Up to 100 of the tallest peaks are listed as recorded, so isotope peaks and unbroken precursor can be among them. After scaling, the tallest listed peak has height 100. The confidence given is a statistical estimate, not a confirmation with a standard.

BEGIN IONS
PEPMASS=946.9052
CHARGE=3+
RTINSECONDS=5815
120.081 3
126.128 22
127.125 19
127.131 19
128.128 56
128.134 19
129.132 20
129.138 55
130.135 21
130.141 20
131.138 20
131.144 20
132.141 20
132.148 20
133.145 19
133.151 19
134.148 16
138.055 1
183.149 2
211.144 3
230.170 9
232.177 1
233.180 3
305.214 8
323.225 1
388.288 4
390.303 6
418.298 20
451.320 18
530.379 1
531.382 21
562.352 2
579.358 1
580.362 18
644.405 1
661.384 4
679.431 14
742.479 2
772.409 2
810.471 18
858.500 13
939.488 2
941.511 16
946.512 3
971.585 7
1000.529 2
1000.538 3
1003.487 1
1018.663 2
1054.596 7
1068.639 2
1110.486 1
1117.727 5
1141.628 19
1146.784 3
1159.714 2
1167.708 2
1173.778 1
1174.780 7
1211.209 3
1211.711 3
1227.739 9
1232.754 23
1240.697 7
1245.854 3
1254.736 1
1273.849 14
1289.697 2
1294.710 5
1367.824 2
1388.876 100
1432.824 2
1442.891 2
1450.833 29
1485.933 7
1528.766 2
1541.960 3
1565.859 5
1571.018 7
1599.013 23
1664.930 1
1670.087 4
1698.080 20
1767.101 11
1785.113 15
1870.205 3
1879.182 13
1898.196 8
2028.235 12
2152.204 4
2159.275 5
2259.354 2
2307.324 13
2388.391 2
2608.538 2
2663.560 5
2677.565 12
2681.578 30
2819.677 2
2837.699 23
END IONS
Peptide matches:
1. (+304.21)-ILPNK(+304.21)VDPLVSLMMVEK(+304.21)	99%
Modifications: a TMTpro tag on the N-terminus, a TMTpro tag on K5 and a TMTpro tag on K17
Calculated monoisotopic mass: 2837.6944 Da
Mass error: -0.2 ppm
Intensity explained: 78%
Backbone bonds with an ion: 15 of 16
Source protein: 26S proteasome regulatory subunit 8 (Psmc5, P62198)
Species: Rattus norvegicus
Order taken from the database: P3-N4
Fragment matches: 1388.876 -> b7; 128.128 -> reporter; 129.138 -> reporter; 1450.833 -> y10; 1599.013 -> b9; 126.128 -> reporter; 531.382 -> b2; 130.135 -> reporter; 418.298 -> b1; 131.144 -> reporter; 132.148 -> reporter; 130.141 -> reporter; 131.138 -> reporter; 1698.080 -> b10; 132.141 -> reporter; 129.132 -> reporter; 127.131 -> reporter; 128.134 -> reporter; 1141.628 -> y7; 133.145 -> reporter; 127.125 -> reporter; 133.151 -> reporter; 580.362 -> y2; 451.320 -> y1; 810.471 -> y4; 941.511 -> y5; 134.148 -> reporter; 1785.113 -> b11; 679.431 -> y3; 1273.849 -> b6; 858.500 -> internal-PNK(+304.21)VD; 1767.101 -> b11-H2O; 1898.196 -> b12; 305.214 -> intact tag; 1174.780 -> b5; 1485.933 -> b8; 1240.697 -> y8; 1571.018 -> a9; 1054.596 -> y6; 390.303 -> a1; 1565.859 -> y11; 1670.087 -> a10; 1245.854 -> a6; 1211.711 -> y16^2 M+1; 211.144 -> internal-LP; 1870.205 -> a12; 1146.784 -> a5; 1211.209 -> y16^2; 562.352 -> y2-H2O; 2259.354 -> b15; 742.479 -> b4; 183.149 -> internal-LP-CO; 2388.391 -> b16; 1432.824 -> y10-H2O; 1664.930 -> y12; 644.405 -> internal-PNK(+304.21)

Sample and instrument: This sample is of Rattus norvegicus origin. Conditions of this sample: material: hippocampus; time: young adult (8 weeks old at start); tmt mix: ethanol gavage and water gavage rats; fraction: 22. Enzyme used for proteolysis: trypsin. Acquisition was done on Q Exactive HF.